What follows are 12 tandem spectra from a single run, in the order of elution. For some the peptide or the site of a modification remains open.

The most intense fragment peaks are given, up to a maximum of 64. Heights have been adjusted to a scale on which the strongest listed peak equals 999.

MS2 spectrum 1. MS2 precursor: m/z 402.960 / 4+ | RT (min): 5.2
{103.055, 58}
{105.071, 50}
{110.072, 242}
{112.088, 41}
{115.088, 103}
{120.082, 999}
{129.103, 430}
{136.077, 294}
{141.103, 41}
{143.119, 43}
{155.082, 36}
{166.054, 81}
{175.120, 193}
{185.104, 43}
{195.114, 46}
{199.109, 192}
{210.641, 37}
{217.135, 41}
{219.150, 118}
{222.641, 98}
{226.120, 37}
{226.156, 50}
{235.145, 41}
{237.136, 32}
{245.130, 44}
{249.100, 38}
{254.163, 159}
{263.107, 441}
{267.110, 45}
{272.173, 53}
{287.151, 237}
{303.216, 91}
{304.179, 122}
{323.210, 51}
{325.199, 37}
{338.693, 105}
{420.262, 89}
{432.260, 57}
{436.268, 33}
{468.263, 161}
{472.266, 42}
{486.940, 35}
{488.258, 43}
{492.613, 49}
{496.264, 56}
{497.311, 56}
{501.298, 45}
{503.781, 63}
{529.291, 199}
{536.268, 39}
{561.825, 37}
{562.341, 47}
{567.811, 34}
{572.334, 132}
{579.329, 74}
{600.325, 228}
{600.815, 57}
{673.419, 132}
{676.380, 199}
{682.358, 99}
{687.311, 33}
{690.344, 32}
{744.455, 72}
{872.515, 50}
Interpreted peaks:
* 175.120 = y1
* 303.216 = y2
* 432.260 = y3
* 579.329 = y4
* 676.380 = y5
* 338.693 = y5²⁺
* 536.268 = y8²⁺
* 219.150 = a2
* 110.072 = imm. H
* 112.088 = imm. R-NH3
* 120.082 = imm. F
* 136.077 = imm. Y
Suggested sequence: FVYKEEHPFEKR
Confidence in the match: 0.99
Other possibilities: -

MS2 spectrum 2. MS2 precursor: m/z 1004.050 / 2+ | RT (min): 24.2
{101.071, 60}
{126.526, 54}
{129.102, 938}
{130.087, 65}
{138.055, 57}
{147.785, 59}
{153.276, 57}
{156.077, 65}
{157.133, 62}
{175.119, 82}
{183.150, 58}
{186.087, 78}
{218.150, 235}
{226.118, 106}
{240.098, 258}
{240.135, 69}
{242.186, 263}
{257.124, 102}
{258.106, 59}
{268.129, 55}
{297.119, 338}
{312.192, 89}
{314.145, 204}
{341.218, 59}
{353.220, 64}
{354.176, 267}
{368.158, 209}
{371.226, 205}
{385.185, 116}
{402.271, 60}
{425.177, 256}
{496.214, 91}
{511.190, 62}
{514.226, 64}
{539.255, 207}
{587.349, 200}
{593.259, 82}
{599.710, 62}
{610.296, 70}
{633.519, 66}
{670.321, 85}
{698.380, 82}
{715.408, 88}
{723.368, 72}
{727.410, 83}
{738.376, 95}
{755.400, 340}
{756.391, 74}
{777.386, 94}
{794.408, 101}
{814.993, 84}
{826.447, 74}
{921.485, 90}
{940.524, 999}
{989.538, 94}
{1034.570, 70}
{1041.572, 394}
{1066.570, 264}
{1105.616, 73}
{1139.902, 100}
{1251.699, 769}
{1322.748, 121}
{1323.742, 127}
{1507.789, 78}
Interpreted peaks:
* 218.150 = y2
* 402.271 = y4
* 587.349 = y6
* 715.408 = y7
* 940.524 = y9
* 1041.572 = y10
* 1251.699 = y12
* 1322.748 = y13
* 242.186 = b2
* 371.226 = b3
* 755.400 = b7
* 1066.570 = b10
* 129.102 = y1-H2O
* 130.087 = y1-NH3
* 698.380 = y7-NH3
* 826.447 = y8-NH3
* 353.220 = b3-H2O
* 738.376 = b7-NH3
* 794.408 = b15-NH3²⁺
* 921.485 = b18-H2O²⁺
* 727.410 = a7
* 186.087 = internal QG
* 226.118 = internal PQ
* 240.098 = internal EQ-H2O
* 257.124 = internal QQ
* 258.106 = internal EQ
* 312.192 = internal PIT
* 314.145 = internal QGQ
* 354.176 = internal PQQ
* 385.185 = internal QGQA
* 539.255 = internal PQQGQ
* 610.296 = internal PQQGQA
* 101.071 = imm. Q
* 1323.742 = y13 isotope
Suggested sequence: LKEQGQAPITPQQGQALAK at M+1
Confidence in the match: 0.40
Other possibilities: LKEQGQ[Deamidated]APITPQQGQALAK [0.30]; LKEQ[Deamidated]GQAPITPQQGQALAK [0.20]

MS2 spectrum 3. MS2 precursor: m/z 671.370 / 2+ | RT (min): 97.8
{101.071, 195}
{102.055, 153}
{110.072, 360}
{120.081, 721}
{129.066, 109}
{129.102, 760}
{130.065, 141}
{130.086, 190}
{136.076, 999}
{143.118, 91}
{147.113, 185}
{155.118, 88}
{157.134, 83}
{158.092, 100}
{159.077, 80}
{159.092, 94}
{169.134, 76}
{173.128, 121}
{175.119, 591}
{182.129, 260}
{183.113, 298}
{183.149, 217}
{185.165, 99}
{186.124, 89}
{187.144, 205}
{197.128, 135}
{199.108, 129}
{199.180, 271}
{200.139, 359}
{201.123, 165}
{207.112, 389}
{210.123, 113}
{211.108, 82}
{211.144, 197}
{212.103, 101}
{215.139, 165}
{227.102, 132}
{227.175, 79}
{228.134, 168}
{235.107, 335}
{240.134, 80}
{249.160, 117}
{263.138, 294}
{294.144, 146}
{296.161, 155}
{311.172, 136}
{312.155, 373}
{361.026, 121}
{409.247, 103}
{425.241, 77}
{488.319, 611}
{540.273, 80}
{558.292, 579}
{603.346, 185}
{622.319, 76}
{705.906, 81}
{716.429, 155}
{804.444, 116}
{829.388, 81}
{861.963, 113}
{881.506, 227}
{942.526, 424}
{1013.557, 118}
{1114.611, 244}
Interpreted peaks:
* 175.119 = y1
* 488.319 = y4
* 603.346 = y5
* 716.429 = y6
* 942.526 = y8
* 1013.557 = y9
* 1114.611 = y10
* 228.134 = b2
* 158.092 = y1-NH3
* 210.123 = b2-H2O
* 211.108 = b2-NH3
* 311.172 = b3-H2O
* 312.155 = b3-NH3
* 101.071 = a1
* 200.139 = a2
* 102.055 = imm. E
Suggested sequence: QVTAPELN[Deamidated]SIIR
Confidence in the match: 0.99
Other possibilities: -

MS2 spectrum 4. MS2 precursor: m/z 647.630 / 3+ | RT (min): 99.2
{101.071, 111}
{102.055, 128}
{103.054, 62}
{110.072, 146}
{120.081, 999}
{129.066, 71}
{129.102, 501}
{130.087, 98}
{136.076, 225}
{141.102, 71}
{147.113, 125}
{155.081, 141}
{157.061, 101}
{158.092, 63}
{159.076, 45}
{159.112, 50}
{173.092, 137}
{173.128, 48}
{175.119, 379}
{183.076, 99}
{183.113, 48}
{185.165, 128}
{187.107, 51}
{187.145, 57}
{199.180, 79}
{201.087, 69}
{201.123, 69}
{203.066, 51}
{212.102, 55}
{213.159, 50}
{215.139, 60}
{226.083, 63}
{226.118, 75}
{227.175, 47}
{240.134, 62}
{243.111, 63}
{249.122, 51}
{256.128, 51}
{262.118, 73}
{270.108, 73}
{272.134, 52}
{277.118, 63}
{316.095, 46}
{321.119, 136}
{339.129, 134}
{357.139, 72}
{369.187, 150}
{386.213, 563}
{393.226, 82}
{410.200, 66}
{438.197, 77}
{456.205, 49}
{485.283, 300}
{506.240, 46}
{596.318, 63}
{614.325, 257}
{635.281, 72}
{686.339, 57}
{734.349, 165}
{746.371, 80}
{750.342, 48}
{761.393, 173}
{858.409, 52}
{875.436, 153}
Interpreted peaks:
* 175.119 = y1
* 386.213 = y3
* 485.283 = y4
* 614.325 = y5
* 761.393 = y6
* 875.436 = y7
* 201.087 = b2
* 158.092 = y1-NH3
* 272.134 = y2-NH3
* 369.187 = y3-NH3
* 596.318 = y5-H2O
* 858.409 = y7-NH3
* 183.076 = b2-H2O
* 270.108 = b3-H2O
* 357.139 = b4-H2O
* 456.205 = b5-H2O
* 102.055 = a1
* 173.092 = a2
* 159.076 = internal AS
* 159.112 = internal SV-CO
* 187.107 = internal SV
* 203.066 = internal SD
* 212.102 = internal PN
* 243.111 = internal NQ
* 249.122 = internal FE-CO
* 262.118 = internal FN
* 277.118 = internal FE
* 101.071 = imm. Q
* 120.081 = imm. F
Suggested sequence: EASSVSDFNQNFEVPNR at M+1
Confidence in the match: 0.80
Other possibilities: EASSVSDFN[Deamidated]QNFEVPNR [0.05]
The 1 Da shift has two readings: isotope or deamidation.

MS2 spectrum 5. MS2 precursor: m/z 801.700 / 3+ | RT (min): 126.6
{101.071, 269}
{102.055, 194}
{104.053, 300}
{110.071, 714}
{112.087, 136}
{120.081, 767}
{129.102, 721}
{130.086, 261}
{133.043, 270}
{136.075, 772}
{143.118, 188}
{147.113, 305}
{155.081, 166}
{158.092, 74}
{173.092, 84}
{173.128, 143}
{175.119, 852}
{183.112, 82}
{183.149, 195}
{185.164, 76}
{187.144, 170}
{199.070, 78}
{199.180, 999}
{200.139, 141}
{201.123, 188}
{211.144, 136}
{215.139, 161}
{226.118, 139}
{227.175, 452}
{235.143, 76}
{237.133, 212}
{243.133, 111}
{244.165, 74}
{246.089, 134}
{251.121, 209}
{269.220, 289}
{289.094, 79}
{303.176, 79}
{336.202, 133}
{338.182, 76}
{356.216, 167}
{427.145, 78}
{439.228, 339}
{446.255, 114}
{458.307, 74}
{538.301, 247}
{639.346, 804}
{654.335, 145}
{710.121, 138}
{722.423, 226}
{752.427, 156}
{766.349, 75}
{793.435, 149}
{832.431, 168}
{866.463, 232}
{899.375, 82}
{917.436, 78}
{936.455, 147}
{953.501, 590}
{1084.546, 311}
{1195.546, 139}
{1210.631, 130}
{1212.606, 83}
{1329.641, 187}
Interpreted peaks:
* 175.119 = y1
* 338.182 = y2
* 439.228 = y3
* 538.301 = y4
* 639.346 = y5
* 752.427 = y6
* 866.463 = y7
* 953.501 = y8
* 1084.546 = y9
* 1212.606 = y10
* 227.175 = b2
* 356.216 = b3
* 158.092 = y1-NH3
* 899.375 = b8-NH3
* 199.180 = a2
* 173.128 = internal TV-CO
* 183.112 = internal TV-H2O
* 187.144 = internal IT-CO
* 201.123 = internal TV
* 215.139 = internal IT
* 243.133 = internal IE
* 246.089 = internal NM
* 289.094 = internal C[Carbamidomethyl]Q
* 101.071 = imm. Q
* 102.055 = imm. E
* 104.053 = imm. M
* 112.087 = imm. R-NH3
* 133.043 = imm. C(cam)
* 136.075 = imm. Y
Suggested sequence: LIEAEDNMNC[Carbamidomethyl]QMSNITVTYR at M+1
Confidence in the match: 0.90
Other possibilities: -

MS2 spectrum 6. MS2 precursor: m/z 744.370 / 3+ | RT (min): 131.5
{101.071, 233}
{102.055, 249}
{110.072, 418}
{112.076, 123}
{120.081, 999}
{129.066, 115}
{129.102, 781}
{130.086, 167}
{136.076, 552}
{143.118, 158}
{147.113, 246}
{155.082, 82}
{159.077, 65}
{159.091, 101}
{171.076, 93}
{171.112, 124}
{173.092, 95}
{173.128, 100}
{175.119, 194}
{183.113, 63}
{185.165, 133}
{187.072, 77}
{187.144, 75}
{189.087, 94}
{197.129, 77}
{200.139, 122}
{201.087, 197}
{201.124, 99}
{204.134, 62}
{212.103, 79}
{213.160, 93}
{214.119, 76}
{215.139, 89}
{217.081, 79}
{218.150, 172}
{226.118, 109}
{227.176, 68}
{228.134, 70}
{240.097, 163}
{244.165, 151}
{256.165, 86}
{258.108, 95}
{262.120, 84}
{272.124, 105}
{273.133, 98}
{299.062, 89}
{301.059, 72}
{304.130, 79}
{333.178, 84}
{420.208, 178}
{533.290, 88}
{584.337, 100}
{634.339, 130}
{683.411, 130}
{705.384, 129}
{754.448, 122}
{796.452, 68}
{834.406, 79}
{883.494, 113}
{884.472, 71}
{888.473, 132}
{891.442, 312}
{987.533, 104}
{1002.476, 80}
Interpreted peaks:
* 147.113 = y1
* 218.150 = y2
* 333.178 = y3
* 420.208 = y4
* 533.290 = y5
* 634.339 = y6
* 705.384 = y7
* 834.406 = y8
* 891.442 = y9
* 200.139 = b2
* 584.337 = b6
* 683.411 = b7
* 754.448 = b8
* 883.494 = b9
* 129.102 = y1-H2O
* 130.086 = y1-NH3
* 201.124 = y2-NH3
* 1002.476 = y10-NH3
* 183.113 = b2-NH3
* 240.097 = internal GEA-H2O
* 258.108 = internal GEA
* 272.124 = internal EAA
* 101.071 = imm. Q
* 102.055 = imm. E
Suggested sequence: AKLEAAVAEAEQ[Deamidated]QGEATLSDAK
Confidence in the match: 0.60
Other possibilities: AKLEAAVAEAEQQ[Deamidated]GEATLSDAK [0.35]; AKLEAAVAEAEQQGEATLSDAK at M+1 [0.05]

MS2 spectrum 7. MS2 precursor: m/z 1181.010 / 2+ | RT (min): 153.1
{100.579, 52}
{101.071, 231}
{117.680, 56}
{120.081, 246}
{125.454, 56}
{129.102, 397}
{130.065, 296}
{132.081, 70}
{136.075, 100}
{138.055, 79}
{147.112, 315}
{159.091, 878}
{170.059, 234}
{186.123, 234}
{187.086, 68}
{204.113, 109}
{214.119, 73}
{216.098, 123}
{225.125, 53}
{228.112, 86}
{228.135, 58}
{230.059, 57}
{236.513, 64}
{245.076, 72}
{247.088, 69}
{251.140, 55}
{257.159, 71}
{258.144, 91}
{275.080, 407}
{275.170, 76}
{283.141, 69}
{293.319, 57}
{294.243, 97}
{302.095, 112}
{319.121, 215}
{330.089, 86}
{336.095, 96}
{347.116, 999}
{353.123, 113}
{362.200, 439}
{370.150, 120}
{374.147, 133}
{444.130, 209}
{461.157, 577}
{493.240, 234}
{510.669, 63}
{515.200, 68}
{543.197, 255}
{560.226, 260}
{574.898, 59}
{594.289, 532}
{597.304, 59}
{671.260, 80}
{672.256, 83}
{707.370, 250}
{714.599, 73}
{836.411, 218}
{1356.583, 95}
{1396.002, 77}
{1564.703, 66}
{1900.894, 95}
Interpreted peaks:
* 147.112 = y1
* 275.170 = y2
* 362.200 = y3
* 493.240 = y4
* 594.289 = y5
* 707.370 = y6
* 836.411 = y7
* 1356.583 = y11
* 347.116 = b2
* 461.157 = b3
* 560.226 = b4
* 129.102 = y1-H2O
* 257.159 = y2-H2O
* 258.144 = y2-NH3
* 444.130 = b3-NH3
* 543.197 = b4-NH3
* 671.260 = b5-NH3
* 319.121 = a2
* 186.123 = internal NV-CO
* 214.119 = internal NV
* 216.098 = internal QS
* 245.076 = internal DE
* 275.080 = internal C[Carbamidomethyl]N
* 374.147 = internal C[Carbamidomethyl]NV
* 101.071 = imm. Q
* 120.081 = imm. F
* 159.091 = imm. W
Suggested sequence: WC[Carbamidomethyl]NVQSTQDEFEELTMSQK at M+1
Confidence in the match: 0.70
Other possibilities: WC[Carbamidomethyl]NVQSTQ[Deamidated]DEFEELTMSQK [0.15]; WC[Carbamidomethyl]NVQ[Deamidated]STQDEFEELTMSQK [0.05]

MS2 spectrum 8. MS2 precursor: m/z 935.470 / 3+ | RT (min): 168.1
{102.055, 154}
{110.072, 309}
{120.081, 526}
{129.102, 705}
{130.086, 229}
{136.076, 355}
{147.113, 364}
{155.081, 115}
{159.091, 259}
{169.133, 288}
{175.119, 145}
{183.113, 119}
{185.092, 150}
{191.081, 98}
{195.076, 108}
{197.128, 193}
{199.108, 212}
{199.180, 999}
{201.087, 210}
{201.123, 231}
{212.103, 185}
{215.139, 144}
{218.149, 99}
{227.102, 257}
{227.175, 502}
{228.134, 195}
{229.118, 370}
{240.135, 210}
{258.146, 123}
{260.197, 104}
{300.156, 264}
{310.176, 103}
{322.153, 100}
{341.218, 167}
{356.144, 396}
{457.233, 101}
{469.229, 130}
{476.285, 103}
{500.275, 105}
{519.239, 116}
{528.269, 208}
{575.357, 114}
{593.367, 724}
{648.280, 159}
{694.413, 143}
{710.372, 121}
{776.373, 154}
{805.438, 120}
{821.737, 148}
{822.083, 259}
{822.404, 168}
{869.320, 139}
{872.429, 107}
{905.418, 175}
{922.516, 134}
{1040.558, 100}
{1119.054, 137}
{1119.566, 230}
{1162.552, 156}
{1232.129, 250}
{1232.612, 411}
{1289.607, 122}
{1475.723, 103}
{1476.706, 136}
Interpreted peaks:
* 147.113 = y1
* 519.239 = y4
* 648.280 = y5
* 776.373 = y6
* 905.418 = y7
* 1162.552 = y9
* 1475.723 = y12
* 1119.054 = y18²⁺
* 821.737 = y20³⁺
* 1289.607 = y21²⁺
* 227.175 = b2
* 129.102 = y1-H2O
* 130.086 = y1-NH3
* 258.146 = y2-H2O
* 199.180 = a2
* 300.156 = internal VAE
* 356.144 = internal PEE
* 469.229 = internal PEEI
* 102.055 = imm. E
* 136.076 = imm. Y
* 1119.566 = y18²⁺ isotope
Suggested sequence: ILN[Deamidated]PEEIEKYVAEIEKEKEENEK
Confidence in the match: 0.50
Other possibilities: ILNPEEIEKYVAEIEKEKEENEK at M+1 [0.40]
The 1 Da shift has two readings: isotope or deamidation.

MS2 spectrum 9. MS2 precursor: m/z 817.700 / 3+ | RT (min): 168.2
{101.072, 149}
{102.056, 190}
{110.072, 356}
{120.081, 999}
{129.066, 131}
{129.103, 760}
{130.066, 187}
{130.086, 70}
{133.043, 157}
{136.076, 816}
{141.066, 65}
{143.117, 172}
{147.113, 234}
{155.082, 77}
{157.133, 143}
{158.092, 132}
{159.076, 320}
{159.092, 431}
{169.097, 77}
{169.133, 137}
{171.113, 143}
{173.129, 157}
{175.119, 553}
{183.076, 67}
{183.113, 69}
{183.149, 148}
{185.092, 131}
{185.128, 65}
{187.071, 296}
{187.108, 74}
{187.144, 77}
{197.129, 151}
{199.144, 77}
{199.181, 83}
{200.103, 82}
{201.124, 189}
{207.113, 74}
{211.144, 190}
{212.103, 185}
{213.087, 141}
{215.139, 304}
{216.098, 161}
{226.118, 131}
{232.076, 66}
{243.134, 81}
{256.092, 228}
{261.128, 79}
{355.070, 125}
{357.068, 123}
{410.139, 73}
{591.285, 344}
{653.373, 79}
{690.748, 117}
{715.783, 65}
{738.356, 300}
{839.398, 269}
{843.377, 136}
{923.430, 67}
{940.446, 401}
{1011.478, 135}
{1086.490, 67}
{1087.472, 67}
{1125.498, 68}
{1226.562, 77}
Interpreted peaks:
* 175.119 = y1
* 591.285 = y5
* 738.356 = y6
* 839.398 = y7
* 940.446 = y8
* 1011.478 = y9
* 1226.562 = y11
* 187.071 = b2
* 158.092 = y1-NH3
* 923.430 = y8-NH3
* 256.092 = b3-H2O
* 159.076 = a2
* 410.139 = internal M[Oxidation]FD
* 101.072 = imm. Q
* 120.081 = imm. F
* 133.043 = imm. C(cam)
Suggested sequence: DASAC[Carbamidomethyl]VIM[Oxidation]FDVTNATTFSNSQR
Confidence in the match: 0.90
Other possibilities: -

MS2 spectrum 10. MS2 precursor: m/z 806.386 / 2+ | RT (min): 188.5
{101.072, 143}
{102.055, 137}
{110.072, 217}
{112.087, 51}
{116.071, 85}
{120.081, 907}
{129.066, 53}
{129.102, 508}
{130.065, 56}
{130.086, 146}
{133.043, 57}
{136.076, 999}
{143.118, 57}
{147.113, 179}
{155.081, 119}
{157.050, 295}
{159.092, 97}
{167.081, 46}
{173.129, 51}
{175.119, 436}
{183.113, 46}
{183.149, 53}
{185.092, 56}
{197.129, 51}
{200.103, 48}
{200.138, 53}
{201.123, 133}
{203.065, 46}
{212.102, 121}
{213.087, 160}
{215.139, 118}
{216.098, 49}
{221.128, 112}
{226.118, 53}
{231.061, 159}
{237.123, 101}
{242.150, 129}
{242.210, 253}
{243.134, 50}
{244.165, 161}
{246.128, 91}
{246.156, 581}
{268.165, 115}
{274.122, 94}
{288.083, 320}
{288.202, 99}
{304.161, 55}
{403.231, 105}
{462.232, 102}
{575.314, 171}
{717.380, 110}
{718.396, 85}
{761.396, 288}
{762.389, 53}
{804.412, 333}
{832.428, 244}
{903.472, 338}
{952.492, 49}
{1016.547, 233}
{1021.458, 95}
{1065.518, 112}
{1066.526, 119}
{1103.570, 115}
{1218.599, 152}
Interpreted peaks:
* 175.119 = y1
* 246.156 = y2
* 462.232 = y4
* 575.314 = y5
* 761.396 = y6
* 832.428 = y7
* 903.472 = y8
* 1016.547 = y9
* 1103.570 = y10
* 1218.599 = y11
* 213.087 = b2-H2O
* 102.055 = a1
* 112.087 = imm. R-NH3
* 136.076 = imm. Y
* 159.092 = imm. W
Suggested sequence: ETYN[Deamidated]SLAAWLTDAR
Confidence in the match: 0.99
Other possibilities: -

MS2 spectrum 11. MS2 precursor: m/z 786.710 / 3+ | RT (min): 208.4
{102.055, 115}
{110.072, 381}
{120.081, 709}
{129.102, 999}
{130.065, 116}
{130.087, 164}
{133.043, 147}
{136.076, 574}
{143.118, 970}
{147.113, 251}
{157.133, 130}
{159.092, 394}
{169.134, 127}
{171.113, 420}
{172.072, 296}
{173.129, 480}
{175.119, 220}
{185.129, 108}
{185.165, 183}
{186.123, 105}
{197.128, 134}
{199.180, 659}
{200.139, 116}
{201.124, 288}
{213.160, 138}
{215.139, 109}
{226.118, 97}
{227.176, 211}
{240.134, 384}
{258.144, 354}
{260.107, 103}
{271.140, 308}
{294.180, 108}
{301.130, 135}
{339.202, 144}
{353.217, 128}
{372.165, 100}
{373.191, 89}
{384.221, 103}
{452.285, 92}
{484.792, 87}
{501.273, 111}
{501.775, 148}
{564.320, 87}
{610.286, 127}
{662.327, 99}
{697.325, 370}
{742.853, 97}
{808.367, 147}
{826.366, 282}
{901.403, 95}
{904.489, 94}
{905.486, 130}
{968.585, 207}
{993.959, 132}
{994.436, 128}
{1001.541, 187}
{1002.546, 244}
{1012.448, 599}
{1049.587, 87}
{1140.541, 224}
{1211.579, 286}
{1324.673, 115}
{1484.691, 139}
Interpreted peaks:
* 175.119 = y1
* 610.286 = y5
* 697.325 = y6
* 826.366 = y7
* 1012.448 = y8
* 1140.541 = y9
* 1211.579 = y10
* 1324.673 = y11
* 1484.691 = y12
* 742.853 = y12²⁺
* 808.367 = y13²⁺
* 901.403 = y14²⁺
* 993.959 = y16²⁺
* 171.113 = b2
* 258.144 = b3
* 994.436 = y8-H2O
* 240.134 = b3-H2O
* 353.217 = b4-H2O
* 143.118 = a2
* 157.133 = internal LA-CO
* 173.129 = internal IS-CO
* 185.129 = internal LA
* 200.139 = internal AK
* 201.124 = internal IS
* 301.130 = internal NW
* 372.165 = internal ANW
* 102.055 = imm. E
* 133.043 = imm. C(cam)
* 136.076 = imm. Y
* 159.092 = imm. W
Suggested sequence: GISLANWMC[Carbamidomethyl]LAKWESGYNTR at M+1
Confidence in the match: 0.85
Other possibilities: -

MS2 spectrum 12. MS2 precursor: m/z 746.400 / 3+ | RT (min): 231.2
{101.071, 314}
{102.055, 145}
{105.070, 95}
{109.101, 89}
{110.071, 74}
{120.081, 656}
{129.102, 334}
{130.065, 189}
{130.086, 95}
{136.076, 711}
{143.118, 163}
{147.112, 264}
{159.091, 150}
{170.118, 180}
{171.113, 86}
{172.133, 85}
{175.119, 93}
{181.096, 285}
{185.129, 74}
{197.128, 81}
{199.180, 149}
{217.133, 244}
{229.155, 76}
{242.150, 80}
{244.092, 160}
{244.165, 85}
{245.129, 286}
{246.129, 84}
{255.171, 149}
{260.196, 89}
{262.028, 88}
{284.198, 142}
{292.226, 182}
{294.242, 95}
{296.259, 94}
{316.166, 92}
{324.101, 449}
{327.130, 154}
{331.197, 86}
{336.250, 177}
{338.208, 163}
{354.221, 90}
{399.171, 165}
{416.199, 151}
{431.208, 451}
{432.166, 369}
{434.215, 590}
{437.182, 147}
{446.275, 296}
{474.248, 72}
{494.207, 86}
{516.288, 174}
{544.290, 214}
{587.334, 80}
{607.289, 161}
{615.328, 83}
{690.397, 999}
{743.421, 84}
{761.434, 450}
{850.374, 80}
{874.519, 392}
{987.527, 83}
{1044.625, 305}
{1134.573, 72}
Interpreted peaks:
* 147.112 = y1
* 260.196 = y2
* 446.275 = y3
* 690.397 = y5
* 761.434 = y6
* 874.519 = y7
* 1044.625 = y9
* 324.101 = b2
* 437.182 = b3
* 494.207 = b4
* 607.289 = b5
* 850.374 = b7
* 129.102 = y1-H2O
* 130.086 = y1-NH3
* 143.118 = internal IG-CO
* 171.113 = internal IG
* 185.129 = internal IA
* 217.133 = internal PF-CO
* 242.150 = internal QL
* 244.092 = internal NE
* 245.129 = internal PF
* 284.198 = internal IGL
* 316.166 = internal APF
* 431.208 = internal PFW
* 544.290 = internal PFWL
* 101.071 = imm. Q
* 102.055 = imm. E
* 120.081 = imm. F
* 136.076 = imm. Y
* 159.091 = imm. W
Suggested sequence: YC[Carbamidomethyl]IGLNETQLGIIAPFWLK at M+1
Confidence in the match: 0.90
Other possibilities: -

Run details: Sampled organism(s): Homo sapiens. The sample: material: peripheral blood mononuclear cells; treatment: untreated control; extract: cytoplasmic proteins; method: LC-MS/MS, Q Exactive. Proteolytic enzyme: trypsin. Precursors were fragmented using HCD.